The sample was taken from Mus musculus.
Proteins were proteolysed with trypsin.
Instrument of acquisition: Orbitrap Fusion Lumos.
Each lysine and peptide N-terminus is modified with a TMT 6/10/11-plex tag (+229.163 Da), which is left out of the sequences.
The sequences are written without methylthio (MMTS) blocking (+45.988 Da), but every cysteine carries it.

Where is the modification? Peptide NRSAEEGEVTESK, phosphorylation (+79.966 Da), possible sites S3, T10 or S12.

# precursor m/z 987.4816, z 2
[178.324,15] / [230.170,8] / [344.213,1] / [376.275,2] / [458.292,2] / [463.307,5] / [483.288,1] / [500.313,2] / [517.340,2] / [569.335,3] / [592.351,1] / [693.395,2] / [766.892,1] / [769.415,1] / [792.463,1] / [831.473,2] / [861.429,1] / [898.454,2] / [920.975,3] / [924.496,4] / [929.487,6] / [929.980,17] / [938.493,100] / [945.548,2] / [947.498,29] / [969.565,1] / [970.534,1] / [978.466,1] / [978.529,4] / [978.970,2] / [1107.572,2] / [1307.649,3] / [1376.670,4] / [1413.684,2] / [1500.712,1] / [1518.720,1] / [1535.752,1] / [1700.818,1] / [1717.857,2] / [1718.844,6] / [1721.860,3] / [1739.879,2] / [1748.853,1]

S3 carries the modification: NRS[+79.9663]AEEGEVTESK. Take y4 at 693.395, y7 at 978.529 and y10 at 1307.649: this evidence fits S3 and not T10. Fits S3, not S12: y2 at 463.307, y7 at 978.529 and y10 at 1307.649.

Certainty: confident, 99%
What each peak is:
  938.49 prec-H3PO4++
  230.17 tag ion
  463.31 y2
  1376.67 y11-H3PO4
  978.53 y7
  1307.65 y10
  569.34 b3-H3PO4
  693.40 y4
  500.31 b2
  376.28 y1
  1413.68 b11-H3PO4
  1107.57 y8
  978.97 prec-NH3++
  898.45 b6-H3PO4
  592.35 y3
  792.46 y5
  1500.71 b12-H3PO4
  766.89 y12-H3PO4++
  769.42 b5-H3PO4
  344.21 b1
  483.29 b2-NH3